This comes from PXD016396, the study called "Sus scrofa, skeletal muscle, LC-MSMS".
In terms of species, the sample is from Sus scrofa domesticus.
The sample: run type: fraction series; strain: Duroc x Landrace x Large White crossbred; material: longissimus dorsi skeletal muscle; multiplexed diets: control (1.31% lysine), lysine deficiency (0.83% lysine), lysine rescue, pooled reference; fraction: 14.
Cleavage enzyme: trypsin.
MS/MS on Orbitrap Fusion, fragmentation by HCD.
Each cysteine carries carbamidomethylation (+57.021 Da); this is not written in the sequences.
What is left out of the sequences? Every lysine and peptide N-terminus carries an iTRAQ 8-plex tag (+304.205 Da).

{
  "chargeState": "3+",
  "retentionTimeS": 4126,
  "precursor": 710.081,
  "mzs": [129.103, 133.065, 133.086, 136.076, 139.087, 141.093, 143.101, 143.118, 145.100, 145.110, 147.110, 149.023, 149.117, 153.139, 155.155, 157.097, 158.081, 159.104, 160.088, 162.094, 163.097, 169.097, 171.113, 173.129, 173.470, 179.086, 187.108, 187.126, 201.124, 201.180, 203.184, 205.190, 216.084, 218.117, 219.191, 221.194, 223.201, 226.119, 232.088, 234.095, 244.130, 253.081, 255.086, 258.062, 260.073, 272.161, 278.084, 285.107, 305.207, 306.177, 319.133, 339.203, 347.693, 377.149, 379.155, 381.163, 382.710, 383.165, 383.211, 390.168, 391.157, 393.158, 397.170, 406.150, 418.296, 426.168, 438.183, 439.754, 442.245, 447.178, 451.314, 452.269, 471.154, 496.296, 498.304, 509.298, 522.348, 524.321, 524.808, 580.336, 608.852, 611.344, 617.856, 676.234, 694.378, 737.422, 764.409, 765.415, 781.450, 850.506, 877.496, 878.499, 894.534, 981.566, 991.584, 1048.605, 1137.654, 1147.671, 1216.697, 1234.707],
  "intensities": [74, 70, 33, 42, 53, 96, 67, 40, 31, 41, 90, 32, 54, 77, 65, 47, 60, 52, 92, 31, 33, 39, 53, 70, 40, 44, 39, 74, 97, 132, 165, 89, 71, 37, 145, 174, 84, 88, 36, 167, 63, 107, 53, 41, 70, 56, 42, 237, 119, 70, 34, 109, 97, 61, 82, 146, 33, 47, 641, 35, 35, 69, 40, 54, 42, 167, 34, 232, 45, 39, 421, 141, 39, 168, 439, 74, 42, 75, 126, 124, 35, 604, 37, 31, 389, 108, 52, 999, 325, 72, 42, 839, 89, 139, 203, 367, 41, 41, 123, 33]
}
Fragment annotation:
765.415 → b5
878.499 → b6
611.344 → y2
451.314 → y1
694.378 → b4
1048.605 → b8
781.450 → y4
991.584 → b7
981.566 → y6
580.336 → b3
1216.697 → b10-H2O
737.422 → a5
201.124 → SL internal
894.534 → y5
129.103 → GV-CO internal
509.298 → b2
850.506 → a6
173.129 → SL-CO internal
306.177 → y2^2+
272.161 → SLA internal
171.113 → LG internal
157.097 → GV internal
1147.671 → b9
1137.654 → y8
143.118 → LG-CO internal
187.108 → VS internal
169.097 → VS-H2O internal
1234.707 → b10
Call: FGANAILGVSLAVCK (near certain)
Theoretical neutral mass: 2127.2336 Da | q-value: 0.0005 | Order taken from the database: F1-G2, A12-V13